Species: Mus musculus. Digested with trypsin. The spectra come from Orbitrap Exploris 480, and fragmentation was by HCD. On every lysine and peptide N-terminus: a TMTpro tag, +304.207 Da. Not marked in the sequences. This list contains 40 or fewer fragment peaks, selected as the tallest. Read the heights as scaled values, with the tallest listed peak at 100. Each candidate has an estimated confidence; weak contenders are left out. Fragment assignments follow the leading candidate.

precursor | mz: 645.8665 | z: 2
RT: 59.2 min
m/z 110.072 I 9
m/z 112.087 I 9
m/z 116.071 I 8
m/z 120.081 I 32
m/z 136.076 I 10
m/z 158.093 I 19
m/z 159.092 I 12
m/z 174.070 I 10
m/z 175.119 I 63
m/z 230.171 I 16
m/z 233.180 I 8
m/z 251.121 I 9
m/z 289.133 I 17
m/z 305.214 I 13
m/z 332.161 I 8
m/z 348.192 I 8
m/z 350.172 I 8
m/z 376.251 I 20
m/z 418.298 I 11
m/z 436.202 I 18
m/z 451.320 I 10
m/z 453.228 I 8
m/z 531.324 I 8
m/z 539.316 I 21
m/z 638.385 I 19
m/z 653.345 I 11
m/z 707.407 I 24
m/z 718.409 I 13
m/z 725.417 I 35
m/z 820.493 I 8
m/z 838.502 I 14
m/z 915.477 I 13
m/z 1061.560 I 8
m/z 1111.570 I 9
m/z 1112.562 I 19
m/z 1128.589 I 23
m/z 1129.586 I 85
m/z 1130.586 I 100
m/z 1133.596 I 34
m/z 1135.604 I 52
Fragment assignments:
175.119	y1
453.228	y3
653.345	y5
915.477	y7
376.251	b1
539.316	b2
638.385	b3
725.417	b4
838.502	b5
158.093	y1-NH3
289.133	y2-NH3
436.202	y3-NH3
707.407	b4-H2O
820.493	b5-H2O
332.161	int(YVS-H2O)
348.192	int(SLF)
350.172	int(YVS)
112.087	imm(R-NH3)
120.081	imm(F)
136.076	imm(Y)
305.214	cleaved tag
Possible sequences: {"AYVSLFMR": "99%"}
Modifications: only the fixed ones
Chemical formula: C54[13C]7H96N12[15N]2O14S
Precursor mass error: +4.5 ppm
Bond coverage: 6 of 7
Precursor neutral mass: 1289.718 Da
Order not shown by the fragments: F6-M7